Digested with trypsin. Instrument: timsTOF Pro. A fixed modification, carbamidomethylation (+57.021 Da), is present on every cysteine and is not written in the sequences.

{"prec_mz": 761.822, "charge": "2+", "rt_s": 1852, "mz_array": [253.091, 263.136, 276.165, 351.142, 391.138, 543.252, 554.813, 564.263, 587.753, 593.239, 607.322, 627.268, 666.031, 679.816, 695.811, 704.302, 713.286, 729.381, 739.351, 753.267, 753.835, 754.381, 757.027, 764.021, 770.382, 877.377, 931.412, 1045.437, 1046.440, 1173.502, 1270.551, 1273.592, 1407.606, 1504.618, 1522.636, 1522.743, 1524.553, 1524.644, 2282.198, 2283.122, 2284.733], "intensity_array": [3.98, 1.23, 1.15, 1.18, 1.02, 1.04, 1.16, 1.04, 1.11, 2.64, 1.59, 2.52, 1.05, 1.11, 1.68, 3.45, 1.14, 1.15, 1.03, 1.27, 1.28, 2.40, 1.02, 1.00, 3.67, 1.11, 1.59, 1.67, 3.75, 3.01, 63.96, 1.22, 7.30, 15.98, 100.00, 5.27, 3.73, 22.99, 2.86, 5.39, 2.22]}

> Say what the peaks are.
253.091 -> b2, 593.239 -> b5, 607.322 -> y5, 627.268 -> y10-17(2+), 704.302 -> y11(2+), 753.267 -> b6, 770.382 -> y6, 1045.437 -> y8, 1173.502 -> y9, 1270.551 -> y10, 1407.606 -> y11, 1522.636 -> precursor

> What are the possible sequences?
DHPQDCYVFEGR
Posterior probability: 0.99

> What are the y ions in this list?
y5, y6, y8, y9, y10 and y11.